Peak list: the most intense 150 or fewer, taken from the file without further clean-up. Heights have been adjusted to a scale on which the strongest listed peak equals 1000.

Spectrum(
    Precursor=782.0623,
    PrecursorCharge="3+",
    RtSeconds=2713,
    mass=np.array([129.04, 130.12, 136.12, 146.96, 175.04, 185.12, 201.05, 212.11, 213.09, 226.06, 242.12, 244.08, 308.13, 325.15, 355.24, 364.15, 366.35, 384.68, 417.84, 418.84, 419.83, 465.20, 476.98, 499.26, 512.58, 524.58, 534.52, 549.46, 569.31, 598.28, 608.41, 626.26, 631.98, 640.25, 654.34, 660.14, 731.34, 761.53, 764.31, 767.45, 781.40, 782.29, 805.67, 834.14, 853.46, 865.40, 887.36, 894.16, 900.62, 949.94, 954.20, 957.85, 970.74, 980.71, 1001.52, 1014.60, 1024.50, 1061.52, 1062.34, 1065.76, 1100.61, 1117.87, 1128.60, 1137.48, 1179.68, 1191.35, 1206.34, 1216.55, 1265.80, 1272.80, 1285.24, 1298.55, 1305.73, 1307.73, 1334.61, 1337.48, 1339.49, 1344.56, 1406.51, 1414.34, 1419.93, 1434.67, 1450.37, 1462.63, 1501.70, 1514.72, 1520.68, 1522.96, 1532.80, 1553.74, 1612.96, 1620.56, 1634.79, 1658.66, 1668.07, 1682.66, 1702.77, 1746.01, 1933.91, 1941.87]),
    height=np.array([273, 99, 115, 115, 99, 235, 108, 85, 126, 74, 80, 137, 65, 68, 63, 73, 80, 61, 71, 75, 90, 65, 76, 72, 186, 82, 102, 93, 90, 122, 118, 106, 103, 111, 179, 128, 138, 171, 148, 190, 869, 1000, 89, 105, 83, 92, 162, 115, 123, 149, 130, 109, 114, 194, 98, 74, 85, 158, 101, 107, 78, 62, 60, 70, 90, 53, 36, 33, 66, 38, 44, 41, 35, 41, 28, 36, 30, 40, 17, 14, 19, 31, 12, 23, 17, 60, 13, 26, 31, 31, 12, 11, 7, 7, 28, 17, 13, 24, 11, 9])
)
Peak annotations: 146.96 y1 +K, 660.14 y5, 731.34 y6 +A, 366.35 y6²⁺, 887.36 y8 +GV, 1024.50 y9 +H, 1137.48 y10 +I, 569.31 y10²⁺, 626.26 y11²⁺ +L, 417.84 y11³⁺, 1307.73 y12 +G, 654.34 y12²⁺, 761.53 y14²⁺ +TI, 865.40 y16²⁺ +C(triox)G, 957.85 y18²⁺ +NA, 1001.52 y19²⁺ +S, 308.13 b6²⁺, 1514.72 b15, 129.04 y1-H2O, 325.15 b3-H2O
Sequence: QTISNAC(triox)GTIGLIHGVANNREK, high
Mods: trioxidation on C7
Molecular formula: C95H162N32O35S
Share of listed intensity explained: 23%
Bonds covered: 13 of 21
Protein: Ubiquitin carboxyl-terminal hydrolase (uchl3.L, Q5XHE2)
Position in protein: 89-110
Organism: Xenopus laevis
Observed mass: 2343.165 Da
Residues the ladder does not order: Q1-I3, N5-A6, C7-G8, T9-I10, N18-E21

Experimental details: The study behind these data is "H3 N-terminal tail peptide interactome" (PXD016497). Species: Xenopus laevis. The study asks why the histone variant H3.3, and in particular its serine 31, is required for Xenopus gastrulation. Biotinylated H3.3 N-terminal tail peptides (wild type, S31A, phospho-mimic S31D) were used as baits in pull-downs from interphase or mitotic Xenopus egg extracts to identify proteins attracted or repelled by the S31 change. Sample conditions: material: egg extract; extract: biotinylated H3.3 N-terminal tail peptide pull-down, streptavidin beads. The proteins were cleaved with trypsin. The instrument was Orbitrap Fusion, and the fragmentation method was HCD. MS2 resolution: low (0.5 m/z tolerance).